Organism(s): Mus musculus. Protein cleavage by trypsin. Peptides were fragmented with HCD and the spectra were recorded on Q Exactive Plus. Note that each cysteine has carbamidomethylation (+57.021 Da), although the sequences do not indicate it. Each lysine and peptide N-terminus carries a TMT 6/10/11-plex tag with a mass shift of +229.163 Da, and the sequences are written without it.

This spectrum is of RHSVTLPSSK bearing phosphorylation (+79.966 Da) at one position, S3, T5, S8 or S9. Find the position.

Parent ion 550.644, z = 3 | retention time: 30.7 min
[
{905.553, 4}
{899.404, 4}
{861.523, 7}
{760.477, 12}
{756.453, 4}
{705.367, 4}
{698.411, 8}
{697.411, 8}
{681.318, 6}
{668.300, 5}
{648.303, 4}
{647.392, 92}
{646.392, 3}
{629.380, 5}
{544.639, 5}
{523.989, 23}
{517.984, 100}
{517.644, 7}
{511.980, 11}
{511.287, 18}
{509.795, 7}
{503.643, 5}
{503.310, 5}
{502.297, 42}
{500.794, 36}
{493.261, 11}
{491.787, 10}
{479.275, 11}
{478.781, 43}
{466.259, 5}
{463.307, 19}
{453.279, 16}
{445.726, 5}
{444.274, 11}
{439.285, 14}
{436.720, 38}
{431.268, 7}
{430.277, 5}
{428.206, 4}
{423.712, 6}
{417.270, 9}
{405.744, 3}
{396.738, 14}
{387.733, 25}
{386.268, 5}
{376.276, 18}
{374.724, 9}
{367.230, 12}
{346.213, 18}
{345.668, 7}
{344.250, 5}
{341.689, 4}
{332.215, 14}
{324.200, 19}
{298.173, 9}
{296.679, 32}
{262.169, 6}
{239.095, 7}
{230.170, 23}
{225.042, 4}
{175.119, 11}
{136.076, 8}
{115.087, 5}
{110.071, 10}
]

The fragment evidence, b3^2 at 345.668, y6^2 at 431.268 and y6 at 861.523, agrees with S3 but not with T5. Evidence: y4^2 at 324.200, y4 at 647.392 and y5 at 760.477. Fits S3. Does not fit S8. Putting the modification on S3 matches y4^2 at 324.200, y2 at 463.307 and y4 at 647.392; putting it on S9 does not. RHS[Phospho]VTLPSSK, with S3 as the site.

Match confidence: 99%
Annotation:
376.276 y1
463.307 y2
647.392 y4
324.200 y4^2
760.477 y5
861.523 y6
431.268 y6^2
386.268 b1
262.169 b2^2
345.668 b3^2
445.726 b5^2
629.380 y4-H2O
296.679 b3-H3PO4^2
346.213 b4-H3PO4^2
396.738 b5-H3PO4^2
436.720 b5-H2O^2
905.553 b6-H3PO4
453.279 b6-H3PO4^2
493.261 b6-H2O^2
517.984 precursor-H3PO4^3
544.639 precursor-H2O^3
110.071 H immonium
230.170 intact tag